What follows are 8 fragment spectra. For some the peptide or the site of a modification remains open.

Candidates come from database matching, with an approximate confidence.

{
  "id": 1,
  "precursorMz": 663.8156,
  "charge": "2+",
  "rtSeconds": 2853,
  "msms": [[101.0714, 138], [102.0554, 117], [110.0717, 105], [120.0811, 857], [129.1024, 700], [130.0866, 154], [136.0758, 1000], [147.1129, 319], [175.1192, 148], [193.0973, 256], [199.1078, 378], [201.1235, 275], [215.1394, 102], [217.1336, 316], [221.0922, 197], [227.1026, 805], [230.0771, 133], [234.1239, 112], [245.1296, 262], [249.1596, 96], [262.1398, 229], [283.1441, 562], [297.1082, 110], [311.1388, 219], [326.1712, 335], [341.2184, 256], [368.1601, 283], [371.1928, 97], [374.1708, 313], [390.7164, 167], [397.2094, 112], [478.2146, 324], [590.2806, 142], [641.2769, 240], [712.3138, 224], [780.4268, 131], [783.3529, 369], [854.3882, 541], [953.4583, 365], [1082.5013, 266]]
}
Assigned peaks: 147.1129 y1; 262.1398 y2; 478.2146 y4; 641.2769 y5; 712.3138 y6; 783.3529 y7; 854.3882 y8; 953.4583 y9; 1082.5013 y10; 590.2806 y11++; 245.1296 b2; 374.1708 b3; 129.1024 y1-H2O; 130.0866 y1-NH3; 217.1336 a2; 199.1078 int. PE-CO; 227.1026 int. PE; 326.1712 int. PEV; 371.1928 int. EVAA; 397.2094 int. PEVA; 102.0554 imm E; 120.0811 imm F; 136.0758 imm Y
Plausible peptides:
1) FPEVAAAYSEDK, 99%
Calculated mass: 1325.6139 Da
Backbone bonds with an ion: 10 of 11
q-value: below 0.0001
Precursor neutral mass: 1325.617 Da

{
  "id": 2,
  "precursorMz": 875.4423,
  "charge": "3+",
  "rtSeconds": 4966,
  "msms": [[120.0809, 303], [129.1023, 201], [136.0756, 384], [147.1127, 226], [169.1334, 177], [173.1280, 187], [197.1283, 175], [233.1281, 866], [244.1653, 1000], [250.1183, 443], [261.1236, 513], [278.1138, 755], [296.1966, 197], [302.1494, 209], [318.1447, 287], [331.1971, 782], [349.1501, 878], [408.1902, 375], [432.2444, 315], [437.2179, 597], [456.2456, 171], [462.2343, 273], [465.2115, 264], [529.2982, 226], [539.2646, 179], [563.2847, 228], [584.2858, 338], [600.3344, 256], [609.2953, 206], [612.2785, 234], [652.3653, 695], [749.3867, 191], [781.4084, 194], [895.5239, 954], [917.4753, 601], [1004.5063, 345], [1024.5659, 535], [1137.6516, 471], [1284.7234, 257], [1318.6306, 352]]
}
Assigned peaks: 147.1127 y1; 331.1971 y3; 432.2444 y4; 563.2847 y5; 749.3867 y7; 917.4753 y9; 1004.5063 y10; 1318.6306 y13; 278.1138 b2; 349.1501 b3; 462.2343 b4; 129.1023 y1-H2O; 250.1183 a2; 120.0809 imm F; 136.0756 imm Y
Plausible peptides:
1) NYALFIGDTVLVGEQSPASVMTPSK, 90%
Calculated mass: 2623.3204 Da
Backbone bonds with an ion: 11 of 24
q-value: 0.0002
Precursor neutral mass: 2623.305 Da

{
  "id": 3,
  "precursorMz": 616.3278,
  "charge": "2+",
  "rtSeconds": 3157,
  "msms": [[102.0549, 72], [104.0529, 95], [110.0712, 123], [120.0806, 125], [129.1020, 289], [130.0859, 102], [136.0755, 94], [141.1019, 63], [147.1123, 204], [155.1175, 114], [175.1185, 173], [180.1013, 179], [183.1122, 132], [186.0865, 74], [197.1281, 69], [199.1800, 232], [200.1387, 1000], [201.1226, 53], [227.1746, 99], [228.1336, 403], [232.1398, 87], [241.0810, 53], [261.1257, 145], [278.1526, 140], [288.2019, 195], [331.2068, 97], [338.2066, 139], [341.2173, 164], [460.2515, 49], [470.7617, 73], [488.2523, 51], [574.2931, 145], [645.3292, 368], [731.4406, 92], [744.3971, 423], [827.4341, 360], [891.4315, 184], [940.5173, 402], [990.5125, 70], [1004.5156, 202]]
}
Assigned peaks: 175.1185 y1; 232.1398 y2; 331.2068 y3; 460.2515 y4; 574.2931 y5; 645.3292 y6; 744.3971 y7; 891.4315 y8; 1004.5156 y9; 228.1336 b2; 341.2173 b3; 488.2523 b4; 827.4341 y8-CH4SO; 940.5173 y9-CH4SO; 200.1387 a2; 186.0865 int. AN; 199.1800 int. IL-CO; 227.1746 int. IL; 261.1257 int. LM(ox); 102.0549 imm E; 104.0529 imm M
Plausible peptides:
1) NILM(ox)VANEVGR, 99%
Calculated mass: 1230.6391 Da
Backbone bonds with an ion: 9 of 10
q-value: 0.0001
Precursor neutral mass: 1230.641 Da

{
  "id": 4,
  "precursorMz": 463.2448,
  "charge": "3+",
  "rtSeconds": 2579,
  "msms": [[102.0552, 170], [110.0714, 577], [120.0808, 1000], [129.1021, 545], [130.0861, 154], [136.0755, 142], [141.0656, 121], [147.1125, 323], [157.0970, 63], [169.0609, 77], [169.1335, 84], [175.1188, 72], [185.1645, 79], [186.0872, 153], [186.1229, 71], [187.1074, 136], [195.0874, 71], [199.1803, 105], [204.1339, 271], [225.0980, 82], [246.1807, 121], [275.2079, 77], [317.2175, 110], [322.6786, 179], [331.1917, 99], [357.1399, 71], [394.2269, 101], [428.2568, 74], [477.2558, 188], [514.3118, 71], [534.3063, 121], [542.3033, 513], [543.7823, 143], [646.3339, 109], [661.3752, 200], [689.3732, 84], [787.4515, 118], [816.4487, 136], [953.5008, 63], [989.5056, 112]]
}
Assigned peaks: 147.1125 y1; 129.1021 y1-H2O; 130.0861 y1-NH3; 102.0552 imm E; 110.0714 imm H; 120.0808 imm F
Plausible peptides:
1) KLEFTELNHEK, 60%
Precursor neutral mass: 1386.713 Da

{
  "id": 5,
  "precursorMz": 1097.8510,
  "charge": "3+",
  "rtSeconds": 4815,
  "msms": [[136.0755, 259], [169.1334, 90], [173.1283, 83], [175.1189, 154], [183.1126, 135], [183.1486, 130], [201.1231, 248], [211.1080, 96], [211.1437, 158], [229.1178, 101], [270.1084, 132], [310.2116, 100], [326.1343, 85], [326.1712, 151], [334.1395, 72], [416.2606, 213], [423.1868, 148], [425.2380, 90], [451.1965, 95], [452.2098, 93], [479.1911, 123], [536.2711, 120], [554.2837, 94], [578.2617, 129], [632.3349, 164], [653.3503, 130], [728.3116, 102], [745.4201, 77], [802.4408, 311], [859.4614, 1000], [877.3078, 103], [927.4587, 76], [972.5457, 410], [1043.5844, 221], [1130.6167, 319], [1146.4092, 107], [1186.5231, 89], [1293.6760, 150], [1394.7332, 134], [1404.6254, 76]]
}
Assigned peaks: 175.1189 y1; 416.2606 y3; 632.3349 y5; 745.4201 y6; 802.4408 y7; 859.4614 y8; 972.5457 y9; 1043.5844 y10; 1130.6167 y11; 1293.6760 y12; 1394.7332 y13; 229.1178 b2; 554.2837 b5; 653.3503 b6; 211.1080 b2-H2O; 326.1343 b3-H2O; 423.1868 b4-H2O; 536.2711 b5-H2O; 201.1231 a2; 183.1486 int. PL-CO; 211.1437 int. PL; 270.1084 int. DPG; 310.2116 int. PLV; 326.1712 int. DPL; 425.2380 int. VDPL; 479.1911 int. HEDP; 136.0755 imm Y
Plausible peptides:
1) EVDPLVYNMSHEDPGDVTYSAIGGLTDQIR, 90%
Calculated mass: 3290.5401 Da
Backbone bonds with an ion: 14 of 29
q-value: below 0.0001
Precursor neutral mass: 3290.531 Da

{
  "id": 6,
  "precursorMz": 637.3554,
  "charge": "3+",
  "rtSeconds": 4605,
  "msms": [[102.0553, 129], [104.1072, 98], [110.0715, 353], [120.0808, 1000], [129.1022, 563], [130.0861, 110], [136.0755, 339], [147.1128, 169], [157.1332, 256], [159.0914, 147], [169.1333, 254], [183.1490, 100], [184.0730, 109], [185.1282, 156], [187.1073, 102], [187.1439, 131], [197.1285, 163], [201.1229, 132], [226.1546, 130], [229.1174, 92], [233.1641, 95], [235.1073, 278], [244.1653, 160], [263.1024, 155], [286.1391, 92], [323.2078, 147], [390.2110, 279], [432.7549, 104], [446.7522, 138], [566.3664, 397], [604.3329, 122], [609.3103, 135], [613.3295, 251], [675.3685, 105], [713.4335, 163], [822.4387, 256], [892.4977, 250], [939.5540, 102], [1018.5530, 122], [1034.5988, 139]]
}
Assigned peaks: 147.1128 y1; 604.3329 y6; 675.3685 y7; 822.4387 y8; 1018.5530 y10; 609.3103 b6; 390.2110 b8++; 892.4977 b9; 446.7522 b9++; 129.1022 y1-H2O; 130.0861 y1-NH3; 201.1229 y2-NH3; 102.0553 imm E; 110.0715 imm H; 120.0808 imm F
Plausible peptides:
1) KGGTQHLGLPVFASVAEAK, 90%
Calculated mass: 1909.0421 Da
Backbone bonds with an ion: 7 of 18
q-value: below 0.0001
Precursor neutral mass: 1909.044 Da

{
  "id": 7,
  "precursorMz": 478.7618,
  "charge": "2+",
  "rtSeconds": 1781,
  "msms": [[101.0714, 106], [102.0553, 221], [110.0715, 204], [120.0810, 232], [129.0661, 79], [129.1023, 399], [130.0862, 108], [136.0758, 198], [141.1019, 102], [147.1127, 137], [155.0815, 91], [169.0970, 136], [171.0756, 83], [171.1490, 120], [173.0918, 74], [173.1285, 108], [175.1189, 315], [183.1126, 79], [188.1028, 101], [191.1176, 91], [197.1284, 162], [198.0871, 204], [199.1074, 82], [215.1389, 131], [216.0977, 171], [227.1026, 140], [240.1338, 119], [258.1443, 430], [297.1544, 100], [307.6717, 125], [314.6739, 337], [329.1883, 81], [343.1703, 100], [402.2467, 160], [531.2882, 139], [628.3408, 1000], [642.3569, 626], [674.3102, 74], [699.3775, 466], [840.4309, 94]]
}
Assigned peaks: 175.1189 y1; 402.2467 y3; 531.2882 y4; 628.3408 y5; 314.6739 y5++; 699.3775 y6; 258.1443 b3; 240.1338 b3-H2O; 101.0714 imm Q; 102.0553 imm E
Plausible peptides:
1) SGIAPEVQR, 99%
Calculated mass: 955.5087 Da
Backbone bonds with an ion: 5 of 8
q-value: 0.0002
Precursor neutral mass: 955.509 Da

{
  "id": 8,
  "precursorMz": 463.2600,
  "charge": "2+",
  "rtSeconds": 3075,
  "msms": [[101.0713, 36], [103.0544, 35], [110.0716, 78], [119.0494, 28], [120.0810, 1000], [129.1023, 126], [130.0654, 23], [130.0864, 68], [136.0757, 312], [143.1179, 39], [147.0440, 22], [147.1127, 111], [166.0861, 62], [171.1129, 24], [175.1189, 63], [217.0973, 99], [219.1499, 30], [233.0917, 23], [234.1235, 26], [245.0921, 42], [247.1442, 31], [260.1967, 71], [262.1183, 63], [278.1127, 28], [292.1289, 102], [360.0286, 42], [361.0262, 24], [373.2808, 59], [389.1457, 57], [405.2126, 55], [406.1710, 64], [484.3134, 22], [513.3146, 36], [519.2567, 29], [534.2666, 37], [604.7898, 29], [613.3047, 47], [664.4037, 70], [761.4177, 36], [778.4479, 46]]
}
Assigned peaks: 147.1127 y1; 260.1967 y2; 373.2808 y3; 664.4037 y5; 778.4479 y6; 262.1183 b2; 129.1023 y1-H2O; 130.0864 y1-NH3; 484.3134 y4-NH3; 761.4177 y6-NH3; 245.0921 b2-NH3; 234.1235 a2; 278.1127 int. NY; 292.1289 int. YQ; 405.2126 int. YQL; 406.1710 int. NYQ; 519.2567 int. NYQL; 101.0713 imm Q; 120.0810 imm F; 136.0757 imm Y
Plausible peptides:
1) FNYQLLK, 99%
Calculated mass: 924.5069 Da
Backbone bonds with an ion: 5 of 6
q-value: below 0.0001
Precursor neutral mass: 924.505 Da

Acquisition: Taxon: Drosophila melanogaster. Digestion: trypsin. For these measurements the instrument was Q Exactive and fragmentation was done by HCD.